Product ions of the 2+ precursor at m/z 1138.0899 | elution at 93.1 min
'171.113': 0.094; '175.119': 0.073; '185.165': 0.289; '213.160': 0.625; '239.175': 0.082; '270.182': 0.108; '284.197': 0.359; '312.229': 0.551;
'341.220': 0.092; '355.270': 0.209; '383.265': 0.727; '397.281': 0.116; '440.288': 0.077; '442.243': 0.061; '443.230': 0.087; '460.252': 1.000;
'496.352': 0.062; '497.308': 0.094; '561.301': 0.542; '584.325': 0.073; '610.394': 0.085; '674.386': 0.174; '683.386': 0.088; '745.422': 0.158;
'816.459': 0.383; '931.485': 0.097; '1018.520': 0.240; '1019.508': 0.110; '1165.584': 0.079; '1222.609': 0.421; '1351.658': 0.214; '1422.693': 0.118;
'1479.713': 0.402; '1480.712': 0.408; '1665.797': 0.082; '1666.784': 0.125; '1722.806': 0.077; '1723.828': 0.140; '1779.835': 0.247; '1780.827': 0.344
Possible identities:
1. VIVAIGGWGAEGFSDAALTPTSR	99%
Chemical formula: C102H159N27O32
Calculated monoisotopic mass: 2274.1644 Da
Matched intensity: 90%
Bonds covered: 19 of 22
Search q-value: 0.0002
Protein match: Peroxiredoxin (cotE, Q18BV5)
Taxon: Clostridioides difficile
Precursor neutral mass: 2274.165 Da
Peak labels: 460.25 = y4, 383.27 = b4, 213.16 = b2, 312.23 = b3, 561.30 = y5, 1222.61 = y12, 1480.71 = y15 isotope, 1479.71 = y15, 816.46 = y8, 284.20 = internal-IVA, 1780.83 = y18 isotope, 185.17 = a2, 1779.84 = y18, 1018.52 = y10, 1351.66 = y13, 355.27 = a4, 674.39 = y6, 745.42 = y7, 1422.69 = y14, 397.28 = internal-IVAI, 931.49 = y9, 171.11 = internal-VA, 341.22 = internal-VAIG, 443.23 = y4-NH3, 610.39 = b7, 1665.80 = y16, 1165.58 = y11, 1722.81 = y17, 175.12 = y1, 496.35 = b5, 442.24 = y4-H2O

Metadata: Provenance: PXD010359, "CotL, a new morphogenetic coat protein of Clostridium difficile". The sample under study is from Clostridioides difficile 630. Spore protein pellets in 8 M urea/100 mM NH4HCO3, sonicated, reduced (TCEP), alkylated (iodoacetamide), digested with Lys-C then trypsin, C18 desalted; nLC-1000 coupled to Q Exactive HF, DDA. Sample details: strain: 630; material: spores; extract: total spore proteins, urea 8 M. The proteins underwent trypsin digestion. How were the spectra acquired? On Q Exactive HF, using HCD.